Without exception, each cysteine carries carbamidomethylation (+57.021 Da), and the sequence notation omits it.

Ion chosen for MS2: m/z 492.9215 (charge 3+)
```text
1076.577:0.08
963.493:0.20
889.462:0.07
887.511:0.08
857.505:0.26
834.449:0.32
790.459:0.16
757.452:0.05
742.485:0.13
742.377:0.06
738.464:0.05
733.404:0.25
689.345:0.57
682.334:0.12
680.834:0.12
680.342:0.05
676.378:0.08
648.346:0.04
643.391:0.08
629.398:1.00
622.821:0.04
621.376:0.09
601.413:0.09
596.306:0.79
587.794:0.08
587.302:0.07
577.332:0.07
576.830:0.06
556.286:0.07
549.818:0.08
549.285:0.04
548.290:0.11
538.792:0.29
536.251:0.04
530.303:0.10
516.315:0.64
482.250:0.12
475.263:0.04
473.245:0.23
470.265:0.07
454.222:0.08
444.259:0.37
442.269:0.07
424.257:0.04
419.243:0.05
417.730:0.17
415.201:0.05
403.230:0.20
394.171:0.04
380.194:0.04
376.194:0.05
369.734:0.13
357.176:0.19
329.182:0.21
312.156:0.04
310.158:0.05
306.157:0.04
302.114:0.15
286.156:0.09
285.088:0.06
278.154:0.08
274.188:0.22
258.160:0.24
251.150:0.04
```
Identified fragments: 306.157 is y2 +MR | 419.243 is y3 +L | 548.290 is y4 +E | 676.378 is y5 +K | 733.404 is y6 +G | 834.449 is y7 +T | 417.730 is y7^2+ | 963.493 is y8 +E | 482.250 is y8^2+ | 1076.577 is y9 +L | 538.792 is y9^2+ | 596.306 is y10^2+ +D | 689.345 is y11^2+ +W | 286.156 is b2 +VW | 473.245 is y8-H2O^2+ | 587.302 is y10-H2O^2+ | 587.794 is y10-NH3^2+ | 680.342 is y11-H2O^2+ | 680.834 is y11-NH3^2+ | 258.160 is a2 | 302.114 is int. WD | 415.201 is int. WDL
Possible identities:
1. VWDLETGKELMR (confidence 99%)
Precursor error: -1.1 ppm
Explained intensity: 43%
Order taken from the database: M11-R12

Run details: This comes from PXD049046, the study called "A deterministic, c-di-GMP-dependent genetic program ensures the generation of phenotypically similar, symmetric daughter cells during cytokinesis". organism=Myxococcus xanthus. Conditions of this sample: material: cells; treatment: biotin 100 µM and cephalexin 35 µg/ml; time: 4 h; medium: 1% CTT liquid medium; extract: streptavidin enrichment of biotinylated proteins, on-bead tryptic digest. The peptides come from proteins digested with trypsin. Spectra from Orbitrap Exploris 480, fragmentation method HCD.